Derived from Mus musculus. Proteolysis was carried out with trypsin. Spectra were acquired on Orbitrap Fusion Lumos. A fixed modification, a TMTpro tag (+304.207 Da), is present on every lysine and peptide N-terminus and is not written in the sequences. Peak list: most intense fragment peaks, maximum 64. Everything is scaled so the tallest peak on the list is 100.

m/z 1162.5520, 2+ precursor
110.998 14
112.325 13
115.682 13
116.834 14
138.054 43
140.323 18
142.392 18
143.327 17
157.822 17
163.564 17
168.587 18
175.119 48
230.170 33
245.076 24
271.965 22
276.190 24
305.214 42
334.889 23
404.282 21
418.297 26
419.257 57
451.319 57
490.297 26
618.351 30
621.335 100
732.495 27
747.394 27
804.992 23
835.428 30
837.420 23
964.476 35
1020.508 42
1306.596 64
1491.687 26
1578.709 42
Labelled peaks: y(1) +R at 175.119; y(5) at 621.335; y(7) +VD at 835.428; y(8) +E at 964.476; b(1) +N at 419.257; b(2) +A at 490.297; b(3) +Q at 618.351; b(4) +E at 747.394; tag ion at 305.214
What it could be:
  NAQESANPEDEVDEFLGR (0.90)
Mods: only the fixed ones | Calculated mass: 2323.0889 Da | Error: +0.2 ppm | Backbone bonds with an ion: 8 of 17 | From protein: Adenylate cyclase type 5 (Adcy5, P84309) | Location: 706-723 | Measured neutral mass: 2323.089 Da | Residues whose order the peaks leave open: S5-D10, V12-D13, E14-G17